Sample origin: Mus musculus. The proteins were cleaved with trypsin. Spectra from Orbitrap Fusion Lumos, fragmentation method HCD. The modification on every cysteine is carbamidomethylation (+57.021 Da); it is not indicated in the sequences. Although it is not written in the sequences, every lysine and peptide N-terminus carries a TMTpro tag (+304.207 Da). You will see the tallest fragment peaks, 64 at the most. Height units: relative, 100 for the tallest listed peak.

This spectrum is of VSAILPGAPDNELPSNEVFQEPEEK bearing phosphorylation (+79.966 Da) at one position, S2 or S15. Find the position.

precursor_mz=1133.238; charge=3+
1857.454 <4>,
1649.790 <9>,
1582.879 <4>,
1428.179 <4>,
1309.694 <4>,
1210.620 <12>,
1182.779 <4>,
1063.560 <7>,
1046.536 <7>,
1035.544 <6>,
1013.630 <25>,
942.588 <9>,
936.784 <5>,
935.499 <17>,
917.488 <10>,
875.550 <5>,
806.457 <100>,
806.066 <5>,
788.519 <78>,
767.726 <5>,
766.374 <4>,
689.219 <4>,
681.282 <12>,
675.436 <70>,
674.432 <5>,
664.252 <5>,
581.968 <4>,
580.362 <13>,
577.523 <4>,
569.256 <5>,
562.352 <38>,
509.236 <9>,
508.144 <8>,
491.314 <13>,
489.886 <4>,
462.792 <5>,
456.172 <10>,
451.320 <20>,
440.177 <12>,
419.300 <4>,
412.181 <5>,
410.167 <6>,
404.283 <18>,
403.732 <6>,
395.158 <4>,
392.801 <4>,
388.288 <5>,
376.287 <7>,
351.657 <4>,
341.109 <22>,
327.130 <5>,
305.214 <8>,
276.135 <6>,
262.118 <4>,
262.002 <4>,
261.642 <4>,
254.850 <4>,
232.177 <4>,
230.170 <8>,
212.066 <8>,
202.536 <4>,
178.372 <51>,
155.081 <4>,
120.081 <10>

Ion evidence (b4 at 675.436, b5 at 788.519 and b8 at 1013.630) fits S15, not S2. Result: site S15, VSAILPGAPDNELPS[+79.9663]NEVFQEPEEK.

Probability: 99%
Interpreted peaks: 806.457 -> y4, 788.519 -> b5, 675.436 -> b4, 562.352 -> b3, 1013.630 -> b8, 451.320 -> y1, 404.283 -> b1, 935.499 -> y5, 491.314 -> b2, 580.362 -> y2, 1210.620 -> y7, 120.081 -> imm. F, 917.488 -> y5-H2O, 456.172 -> internal-PDNE, 942.588 -> b7, 508.144 -> internal-PS[+79.9663]NE, 305.214 -> whole tag, 376.287 -> a1, 1063.560 -> y6, 1046.536 -> y6-NH3, 403.732 -> y4²⁺, 276.135 -> internal-FQ, 327.130 -> internal-PDN, 569.256 -> internal-PDNEL, 1309.694 -> y8, 155.081 -> internal-PG